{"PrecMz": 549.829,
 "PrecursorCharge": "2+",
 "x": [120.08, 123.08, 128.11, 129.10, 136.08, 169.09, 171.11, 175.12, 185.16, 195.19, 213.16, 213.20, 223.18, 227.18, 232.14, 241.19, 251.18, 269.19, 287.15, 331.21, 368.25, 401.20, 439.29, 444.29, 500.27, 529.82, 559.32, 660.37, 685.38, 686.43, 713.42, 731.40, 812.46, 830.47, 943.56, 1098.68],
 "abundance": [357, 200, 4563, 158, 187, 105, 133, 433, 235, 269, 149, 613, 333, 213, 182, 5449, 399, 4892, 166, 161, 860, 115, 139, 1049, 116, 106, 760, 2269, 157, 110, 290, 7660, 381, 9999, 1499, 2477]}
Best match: (+42.01)-ILVATDLVGR [fair, 80%]
Identified fragments: a1 128.11; VA internal 171.11; y1 175.12; LV-CO internal 185.16; LV internal 213.16; y2 232.14; a2 241.19; b2-H2O 251.18; b2 269.19; y3 331.21; b3 368.25; ATDL internal 401.20; b4 439.29; y4 444.29; y5 559.32; y6 660.37; y7 731.40; y8-H2O 812.46; y8 830.47; y9 943.56

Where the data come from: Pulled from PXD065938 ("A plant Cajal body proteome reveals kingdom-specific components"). In terms of species, the sample is from Nicotiana benthamiana. The sample: material: leaf nuclear fractions and isolated Cajal bodies; extract: fluorescence-activated sorted nuclei and particles, crosslink reversed; method: label-free, Orbitrap Exploris 480, top20 HCD; pooled peak list. Enzyme used for proteolysis: trypsin. The software merged each recognised isotope cluster into one peak at charge 1.